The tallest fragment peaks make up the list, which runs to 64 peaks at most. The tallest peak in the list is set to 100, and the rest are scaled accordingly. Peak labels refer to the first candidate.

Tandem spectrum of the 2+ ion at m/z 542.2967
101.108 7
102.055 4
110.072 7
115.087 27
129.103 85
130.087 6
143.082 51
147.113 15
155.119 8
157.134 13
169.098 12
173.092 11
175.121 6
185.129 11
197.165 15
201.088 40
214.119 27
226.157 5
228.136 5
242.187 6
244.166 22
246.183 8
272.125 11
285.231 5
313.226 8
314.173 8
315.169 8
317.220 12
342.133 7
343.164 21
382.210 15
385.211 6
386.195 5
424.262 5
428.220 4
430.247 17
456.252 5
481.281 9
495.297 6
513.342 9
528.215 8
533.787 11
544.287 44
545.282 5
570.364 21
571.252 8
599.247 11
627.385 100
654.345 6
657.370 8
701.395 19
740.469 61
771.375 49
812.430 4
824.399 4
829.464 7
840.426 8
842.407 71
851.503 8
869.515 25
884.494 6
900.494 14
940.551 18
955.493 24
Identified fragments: y1 +K 147.113, y2 +P 244.166, y3 +W 430.247, y4 +D 545.282, y6 +PE 771.375, y6(2+) 386.195, y7 +A 842.407, y8 +I 955.493, b2 +KI 242.187, b3 +A 313.226, b6 +PED 654.345, b7 +W 840.426, y1-H2O 129.103, y1-NH3 130.087, y2-H2O 226.157, y7-H2O 824.399, a1 101.108, a3 285.231, a7 812.430, p-NH3(2+) 533.787, internal PED 342.133, internal PEDW 528.215, Imm-E 102.055
Best match: KIAPEDWPK, 99%
Elemental formula: C51H78N12O14
Bond coverage: 7 of 8
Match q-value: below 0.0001
Protein match: VWA containing CoxE protein (DEACI_0221, A0A8S0W9V6)
Organism: Acididesulfobacillus acetoxydans
Order taken from the database: P4-E5
Apparently also in the isolation window: AAAELGGPVAVK (2+), giving b2 143.082, b3 214.119, y2 246.183, y3 317.220, b4 343.164, y5 513.342, y6 570.364, y7 627.385, y8 740.469, y9 869.515, y10 940.551

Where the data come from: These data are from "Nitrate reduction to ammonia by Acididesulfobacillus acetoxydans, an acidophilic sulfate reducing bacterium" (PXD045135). Sampled organism(s): Acididesulfobacillus acetoxydans. Recorded for this sample: strain: DSM 29876; material: cells; medium: anoxic basal medium with glycerol and yeast extract; time: mid-exponential phase; treatment: nitrate as electron acceptor (20 mM nitrate). The protease here was trypsin. Acquired on Orbitrap Exploris 480 with HCD.